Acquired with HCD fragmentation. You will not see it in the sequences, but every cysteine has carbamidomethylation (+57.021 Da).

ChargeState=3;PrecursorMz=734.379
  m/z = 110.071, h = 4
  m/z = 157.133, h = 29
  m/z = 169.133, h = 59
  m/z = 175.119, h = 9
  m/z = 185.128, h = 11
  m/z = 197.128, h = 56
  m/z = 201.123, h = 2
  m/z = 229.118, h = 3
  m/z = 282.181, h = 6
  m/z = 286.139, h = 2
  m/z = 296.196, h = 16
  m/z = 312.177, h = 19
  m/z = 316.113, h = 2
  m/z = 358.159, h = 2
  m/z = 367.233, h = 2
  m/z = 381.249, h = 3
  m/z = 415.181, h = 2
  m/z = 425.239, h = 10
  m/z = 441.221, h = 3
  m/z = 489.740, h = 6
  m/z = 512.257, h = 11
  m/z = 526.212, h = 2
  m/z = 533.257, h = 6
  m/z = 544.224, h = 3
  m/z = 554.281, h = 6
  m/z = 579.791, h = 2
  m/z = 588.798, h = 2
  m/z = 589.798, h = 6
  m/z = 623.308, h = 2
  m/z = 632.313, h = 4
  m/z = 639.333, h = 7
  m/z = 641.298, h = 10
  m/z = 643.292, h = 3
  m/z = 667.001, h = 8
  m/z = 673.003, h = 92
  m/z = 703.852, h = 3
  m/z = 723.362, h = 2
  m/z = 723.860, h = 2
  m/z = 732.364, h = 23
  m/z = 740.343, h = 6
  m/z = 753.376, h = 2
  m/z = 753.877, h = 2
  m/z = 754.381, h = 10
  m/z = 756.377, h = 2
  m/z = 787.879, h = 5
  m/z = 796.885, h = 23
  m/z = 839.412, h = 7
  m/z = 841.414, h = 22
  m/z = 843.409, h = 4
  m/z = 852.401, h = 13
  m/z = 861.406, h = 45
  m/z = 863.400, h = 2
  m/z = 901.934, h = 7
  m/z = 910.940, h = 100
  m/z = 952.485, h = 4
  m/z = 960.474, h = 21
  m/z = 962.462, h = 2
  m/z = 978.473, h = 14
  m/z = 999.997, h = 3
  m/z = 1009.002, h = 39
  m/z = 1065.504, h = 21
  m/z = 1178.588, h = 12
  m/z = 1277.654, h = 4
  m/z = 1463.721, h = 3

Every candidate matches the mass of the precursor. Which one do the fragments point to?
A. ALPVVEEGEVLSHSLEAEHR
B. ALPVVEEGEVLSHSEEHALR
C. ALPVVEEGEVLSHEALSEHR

A - ALPVVEEGEVLSHSLEAEHR.

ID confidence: 99%
Identified fragments:
175.119: y1
312.177: y2
441.221: y3
512.257: y4
641.298: y5
754.381: y6
841.414: y7
978.473: y8
489.740: y8²⁺
1065.504: y9
533.257: y9²⁺
1178.588: y10
589.798: y10²⁺
1277.654: y11
639.333: y11²⁺
703.852: y12²⁺
1463.721: y13
732.364: y13²⁺
796.885: y14²⁺
861.406: y15²⁺
910.940: y16²⁺
960.474: y17²⁺
1009.002: y18²⁺
673.003: y18³⁺
185.128: b2
282.181: b3
381.249: b4
723.362: y13-H2O²⁺
787.879: y14-H2O²⁺
852.401: y15-H2O²⁺
901.934: y16-H2O²⁺
999.997: y18-H2O²⁺
157.133: a2
169.133: int(PV-CO)
197.128: int(PV)
201.123: int(LS)
229.118: int(VE)
286.139: int(GEV)
296.196: int(PVV)
316.113: int(EEG)
358.159: int(VEE)
415.181: int(VEEG)
425.239: int(PVVE)
554.281: int(PVVEE)
110.071: imm(H)
723.860: y13-H2O²⁺ M+1